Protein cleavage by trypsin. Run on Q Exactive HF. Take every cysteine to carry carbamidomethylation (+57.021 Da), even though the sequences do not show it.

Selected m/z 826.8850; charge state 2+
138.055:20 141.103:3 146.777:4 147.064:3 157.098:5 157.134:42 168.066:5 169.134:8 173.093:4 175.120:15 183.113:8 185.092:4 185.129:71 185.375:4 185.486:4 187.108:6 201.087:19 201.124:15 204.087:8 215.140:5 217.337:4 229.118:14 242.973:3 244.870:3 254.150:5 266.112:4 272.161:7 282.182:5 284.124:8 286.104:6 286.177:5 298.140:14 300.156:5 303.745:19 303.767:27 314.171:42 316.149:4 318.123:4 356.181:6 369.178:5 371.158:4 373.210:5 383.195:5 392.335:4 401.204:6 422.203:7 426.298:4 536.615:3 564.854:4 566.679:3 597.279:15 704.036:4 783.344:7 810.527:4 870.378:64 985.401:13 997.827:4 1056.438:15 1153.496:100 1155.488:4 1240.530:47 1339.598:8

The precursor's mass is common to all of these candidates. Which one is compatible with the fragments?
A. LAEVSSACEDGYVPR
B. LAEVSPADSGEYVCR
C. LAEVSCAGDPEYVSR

Choice B (LAEVSPADSGEYVCR).

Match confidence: confident, 99%
Ions assigned: {"157.098": "int. SP-CO", "157.134": "a2", "173.093": "int. AE-CO", "175.120": "y1", "185.092": "int. SP", "185.129": "b2", "187.108": "int. VS", "201.087": "int. AE", "201.124": "int. EV-CO", "229.118": "int. EV", "284.124": "int. PAD", "286.177": "a3", "298.140": "int. EVS-H2O", "300.156": "int. AEV", "314.171": "b3", "316.149": "int. EVS", "318.123": "y2-NH3", "371.158": "int. SPAD", "597.279": "y4", "783.344": "y6", "870.378": "y7", "985.401": "y8", "1056.438": "y9", "1153.496": "y10", "1240.530": "y11", "1339.598": "y12"}